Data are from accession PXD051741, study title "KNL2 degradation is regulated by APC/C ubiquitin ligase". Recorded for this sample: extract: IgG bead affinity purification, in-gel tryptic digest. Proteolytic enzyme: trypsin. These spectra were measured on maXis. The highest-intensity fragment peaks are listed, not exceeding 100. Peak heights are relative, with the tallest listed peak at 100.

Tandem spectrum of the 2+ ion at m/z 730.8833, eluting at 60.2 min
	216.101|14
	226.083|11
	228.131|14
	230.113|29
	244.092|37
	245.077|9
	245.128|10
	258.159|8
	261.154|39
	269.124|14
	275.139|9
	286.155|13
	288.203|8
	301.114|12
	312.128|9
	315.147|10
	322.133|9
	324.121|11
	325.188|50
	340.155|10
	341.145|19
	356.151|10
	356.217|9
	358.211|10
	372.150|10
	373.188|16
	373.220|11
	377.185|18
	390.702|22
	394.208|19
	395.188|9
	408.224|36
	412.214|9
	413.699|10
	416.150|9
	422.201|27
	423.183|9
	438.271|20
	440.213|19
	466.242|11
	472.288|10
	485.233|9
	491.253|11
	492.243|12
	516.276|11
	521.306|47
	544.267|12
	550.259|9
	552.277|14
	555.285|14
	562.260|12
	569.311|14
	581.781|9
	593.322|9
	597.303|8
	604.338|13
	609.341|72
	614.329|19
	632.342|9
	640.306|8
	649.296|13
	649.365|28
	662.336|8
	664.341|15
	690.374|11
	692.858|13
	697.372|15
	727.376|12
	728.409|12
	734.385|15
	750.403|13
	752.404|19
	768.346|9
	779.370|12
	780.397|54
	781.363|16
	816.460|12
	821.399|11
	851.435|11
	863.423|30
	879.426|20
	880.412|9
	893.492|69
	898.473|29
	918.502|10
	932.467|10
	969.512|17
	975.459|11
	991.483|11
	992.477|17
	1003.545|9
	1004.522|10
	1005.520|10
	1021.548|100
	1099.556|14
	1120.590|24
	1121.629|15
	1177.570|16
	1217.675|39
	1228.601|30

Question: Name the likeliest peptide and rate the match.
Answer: ENPVQLMQLFNK [secure, 99%]

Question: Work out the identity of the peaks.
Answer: 261.154 [y2], 408.224 [y3], 521.306 [y4], 649.365 [y5], 780.397 [y6], 390.702 [y6++], 893.492 [y7], 1021.548 [y8], 1217.675 [y10], 609.341 [y10++], 244.092 [b2], 341.145 [b3], 440.213 [b4], 632.342 [y5-NH3], 1004.522 [y8-NH3], 226.083 [b2-H2O], 324.121 [b3-NH3], 422.201 [b4-H2O], 423.183 [b4-NH3], 550.259 [b5-H2O], 664.341 [b6-NH3], 216.101 [a2], 325.188 [PVQ internal], 373.188 [QLM internal], 438.271 [PVQL internal], 569.311 [PVQLM internal], 697.372 [PVQLMQ internal], 1005.520 [y8-NH3 isotope]

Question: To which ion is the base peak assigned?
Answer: m/z 1021.548 corresponds to y8, i.e. the last 8 residues (QLMQLFNK), charge 1+.

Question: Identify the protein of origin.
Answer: Vacuolar protein sorting-associated protein 45 homolog (VPS45, O49048), residues 407 to 418.

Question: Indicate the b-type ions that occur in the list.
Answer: b2, b3 and b4.

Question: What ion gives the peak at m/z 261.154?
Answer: m/z 261.154 is identified as y2, representing the last 2 residues (NK), charge 1+.